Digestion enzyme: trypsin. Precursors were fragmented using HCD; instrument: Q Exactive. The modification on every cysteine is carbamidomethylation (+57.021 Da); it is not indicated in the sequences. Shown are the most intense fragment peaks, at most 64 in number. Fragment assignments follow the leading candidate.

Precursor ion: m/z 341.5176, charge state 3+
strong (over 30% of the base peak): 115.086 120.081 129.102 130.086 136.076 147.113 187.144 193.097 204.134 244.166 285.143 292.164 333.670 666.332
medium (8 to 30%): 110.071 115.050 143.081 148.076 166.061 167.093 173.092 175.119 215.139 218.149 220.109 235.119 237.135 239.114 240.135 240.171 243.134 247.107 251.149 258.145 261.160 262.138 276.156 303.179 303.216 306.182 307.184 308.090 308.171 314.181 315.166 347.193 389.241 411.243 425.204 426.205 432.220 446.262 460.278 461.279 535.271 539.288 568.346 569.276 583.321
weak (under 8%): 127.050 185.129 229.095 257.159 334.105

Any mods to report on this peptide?
Modifications to report: none.

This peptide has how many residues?
It has 9 residues.

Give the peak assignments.
175.12 [y(1)]; 303.18 [y(2)]; 432.22 [y(3)]; 569.28 [y(4)]; 285.14 [y(4)(2+)]; 666.33 [y(5)]; 333.67 [y(5)(2+)]; 143.08 [b(2)]; 115.09 [a(2)]; 110.07 [imm. H]

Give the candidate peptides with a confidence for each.
AATLPHEQR (high, 99%)

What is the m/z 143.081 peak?
The signal at m/z 143.081 corresponds to b(2), namely the first 2 residues (AA), charge 1+.

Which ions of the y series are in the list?
y1, y2, y3, y4 and y5.

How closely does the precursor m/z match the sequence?
The error is +0.5 ppm, given a calculated m/z of 341.5174.